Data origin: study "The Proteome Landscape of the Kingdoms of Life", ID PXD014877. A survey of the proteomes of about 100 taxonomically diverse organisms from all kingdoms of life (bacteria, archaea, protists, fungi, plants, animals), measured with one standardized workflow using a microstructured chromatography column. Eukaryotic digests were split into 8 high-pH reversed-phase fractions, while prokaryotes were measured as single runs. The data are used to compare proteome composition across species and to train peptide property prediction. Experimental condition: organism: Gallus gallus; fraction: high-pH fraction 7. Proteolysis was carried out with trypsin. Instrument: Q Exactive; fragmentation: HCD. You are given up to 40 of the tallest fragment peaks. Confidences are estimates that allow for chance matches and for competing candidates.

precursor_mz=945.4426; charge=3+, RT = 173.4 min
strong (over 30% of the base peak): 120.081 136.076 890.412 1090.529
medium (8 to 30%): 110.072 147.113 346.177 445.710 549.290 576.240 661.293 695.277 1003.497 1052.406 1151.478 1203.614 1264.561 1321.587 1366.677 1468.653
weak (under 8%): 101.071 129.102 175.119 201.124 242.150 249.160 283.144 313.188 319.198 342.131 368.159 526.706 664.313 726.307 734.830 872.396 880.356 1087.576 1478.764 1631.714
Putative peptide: HYSSGYGQGDVLGFYISLPEDTETAK [0.99]
Modifications: none; Formula: C127H184N30O44; Explained intensity: 90%; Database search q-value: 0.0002; Measured neutral mass: 2833.306 Da; Stretches of unproven order: H1-Y6, G7-Q8, G9-D10, P19-E20, T22-E23, T24-A25
Fragment annotation: imm. Q (101.071) | imm. H (110.072) | imm. F (120.081) | y1-18 (129.102) | imm. Y (136.076) | y1 (147.113) | y2-17 (201.124) | y3 (319.198) | internal PED (342.131) | internal GFY (368.159) | y8(2+) (445.710) | b10(2+) (526.706) | y5 (549.290) | b11(2+) (576.240) | b13(2+) (661.293) | y6 (664.313) | b6 (695.277) | b14(2+) (734.830) | y8-18 (872.396) | b8 (880.356) | y8 (890.412) | y9 (1003.497) | b10 (1052.406) | y10 (1090.529) | b11 (1151.478) | y11 (1203.614) | b12 (1264.561) | b13 (1321.587) | y12 (1366.677) | b14 (1468.653) | b15 (1631.714)